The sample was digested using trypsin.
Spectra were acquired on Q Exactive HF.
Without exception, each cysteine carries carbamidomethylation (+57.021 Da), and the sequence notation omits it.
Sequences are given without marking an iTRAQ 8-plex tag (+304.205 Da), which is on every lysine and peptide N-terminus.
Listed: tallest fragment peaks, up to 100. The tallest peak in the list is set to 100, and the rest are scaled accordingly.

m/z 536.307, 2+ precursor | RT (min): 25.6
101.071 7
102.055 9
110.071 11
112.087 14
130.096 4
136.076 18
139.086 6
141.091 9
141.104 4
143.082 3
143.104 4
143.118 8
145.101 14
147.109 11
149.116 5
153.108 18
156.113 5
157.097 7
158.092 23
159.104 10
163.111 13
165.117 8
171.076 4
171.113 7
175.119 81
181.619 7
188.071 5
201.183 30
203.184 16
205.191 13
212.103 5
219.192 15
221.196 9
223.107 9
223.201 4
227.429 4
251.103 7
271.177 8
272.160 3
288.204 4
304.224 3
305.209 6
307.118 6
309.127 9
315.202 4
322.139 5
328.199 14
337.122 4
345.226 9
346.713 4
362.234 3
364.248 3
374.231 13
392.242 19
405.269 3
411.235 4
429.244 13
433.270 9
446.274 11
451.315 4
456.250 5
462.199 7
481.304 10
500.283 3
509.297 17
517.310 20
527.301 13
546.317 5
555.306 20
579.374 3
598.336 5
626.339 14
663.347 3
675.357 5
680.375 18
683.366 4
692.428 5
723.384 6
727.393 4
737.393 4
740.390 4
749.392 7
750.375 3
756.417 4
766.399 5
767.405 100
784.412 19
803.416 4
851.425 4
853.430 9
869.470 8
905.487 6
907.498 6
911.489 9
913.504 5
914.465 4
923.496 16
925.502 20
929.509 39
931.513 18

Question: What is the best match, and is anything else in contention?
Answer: SYATGIR, probability 0.99

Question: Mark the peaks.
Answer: 112.087 (imm. R-NH3) | 136.076 (imm. Y) | 158.092 (y1-NH3) | 175.119 (y1) | 271.177 (y2-NH3) | 272.160 (int TGI) | 288.204 (y2) | 328.199 (y3-NH3) | 345.226 (y3) | 364.248 (a1) | 392.242 (b1) | 429.244 (y4-NH3) | 446.274 (y4) | 500.283 (y5-NH3) | 517.310 (y5) | 527.301 (precursor-H2O^2+) | 555.306 (b2) | 626.339 (b3) | 663.347 (y6-NH3) | 680.375 (y6) | 727.393 (b4) | 756.417 (a5) | 766.399 (b5-H2O) | 784.412 (b5)

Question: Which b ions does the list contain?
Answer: b1, b2, b3, b4 and b5.

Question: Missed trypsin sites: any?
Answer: Zero.